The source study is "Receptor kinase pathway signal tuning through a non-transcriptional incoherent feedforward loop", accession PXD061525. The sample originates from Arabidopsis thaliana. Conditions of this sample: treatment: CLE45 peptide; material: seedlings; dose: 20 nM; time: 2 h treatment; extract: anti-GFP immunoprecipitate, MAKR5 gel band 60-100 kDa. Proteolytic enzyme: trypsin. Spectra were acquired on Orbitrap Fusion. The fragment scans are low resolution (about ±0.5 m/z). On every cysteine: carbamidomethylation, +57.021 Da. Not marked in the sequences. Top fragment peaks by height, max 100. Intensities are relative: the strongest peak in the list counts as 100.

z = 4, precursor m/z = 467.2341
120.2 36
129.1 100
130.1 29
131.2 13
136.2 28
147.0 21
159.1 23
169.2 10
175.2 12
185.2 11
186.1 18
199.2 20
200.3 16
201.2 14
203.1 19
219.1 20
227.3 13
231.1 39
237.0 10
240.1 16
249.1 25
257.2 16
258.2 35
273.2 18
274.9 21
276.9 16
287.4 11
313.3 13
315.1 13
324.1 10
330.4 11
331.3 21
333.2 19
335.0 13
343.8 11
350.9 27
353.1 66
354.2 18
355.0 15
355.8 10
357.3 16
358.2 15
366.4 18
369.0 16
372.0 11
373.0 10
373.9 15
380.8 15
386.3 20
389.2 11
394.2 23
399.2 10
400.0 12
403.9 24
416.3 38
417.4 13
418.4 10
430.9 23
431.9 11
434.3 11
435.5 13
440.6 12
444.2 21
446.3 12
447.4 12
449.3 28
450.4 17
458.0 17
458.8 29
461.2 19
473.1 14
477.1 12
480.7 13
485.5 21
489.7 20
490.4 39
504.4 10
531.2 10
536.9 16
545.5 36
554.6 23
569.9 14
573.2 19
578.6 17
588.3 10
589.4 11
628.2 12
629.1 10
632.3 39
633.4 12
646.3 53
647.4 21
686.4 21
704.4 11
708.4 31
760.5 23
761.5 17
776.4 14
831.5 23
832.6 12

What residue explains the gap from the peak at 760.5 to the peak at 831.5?
A residue mass of 71.0, that of alanine (A), matches the observed gap of 71.0.

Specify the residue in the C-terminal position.
Lysine (K)

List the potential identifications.
1. GKTEDDIEFAKDLEQK - 99%

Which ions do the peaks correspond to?
y1 = 147.0, y5 = 632.3, y6 = 760.5, y7 = 831.5, y9^2 = 554.6, b2 = 186.1, b5 = 531.2, b6 = 646.3, y1-H2O = 129.1, y2-NH3 = 258.2, y3-H2O = 386.3, b2-NH3 = 169.2, b4-NH3 = 399.2, b6-H2O = 628.2, b4 or y7^2 = 416.3, imm F = 120.2, y5 13C = 633.4, b6 13C = 647.4, y7 13C = 832.6